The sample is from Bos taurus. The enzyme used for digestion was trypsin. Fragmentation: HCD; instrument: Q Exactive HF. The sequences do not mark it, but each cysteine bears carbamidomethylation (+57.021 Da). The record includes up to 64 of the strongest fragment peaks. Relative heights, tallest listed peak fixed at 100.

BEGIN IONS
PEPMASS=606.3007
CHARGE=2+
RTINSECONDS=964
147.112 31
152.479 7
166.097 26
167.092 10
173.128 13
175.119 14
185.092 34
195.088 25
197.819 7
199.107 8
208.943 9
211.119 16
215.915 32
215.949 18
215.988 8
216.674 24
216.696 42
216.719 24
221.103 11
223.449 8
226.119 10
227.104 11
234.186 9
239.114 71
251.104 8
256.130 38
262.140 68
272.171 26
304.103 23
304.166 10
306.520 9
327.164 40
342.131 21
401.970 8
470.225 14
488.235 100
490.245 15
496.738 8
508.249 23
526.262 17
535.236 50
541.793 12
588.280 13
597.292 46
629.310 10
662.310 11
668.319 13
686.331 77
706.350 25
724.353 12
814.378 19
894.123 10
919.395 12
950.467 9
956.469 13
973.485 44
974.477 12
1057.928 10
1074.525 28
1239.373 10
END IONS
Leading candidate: HTSSLPTPEDK
Est. probability: 99%
Chemical formula: C51H82N14O20 | Error: +3.2 ppm | Backbone bonds with an ion: 6 of 10 | Neutral mass: 1210.587 Da
Peak identities:
ion	m/z
y1	147.11
y2	262.14
y4	488.24
y6	686.33
y9	973.49
y10	1074.53
b2	239.11
b5	526.26
b7	724.35
b9	950.47
y4-H2O	470.23
y6-H2O	668.32
y9-NH3	956.47
b2-H2O	221.10
b5-H2O	508.25
b7-H2O	706.35
a2	211.12
p-H2O^2	597.29
internal PT	199.11
internal PE	227.10
internal PED	342.13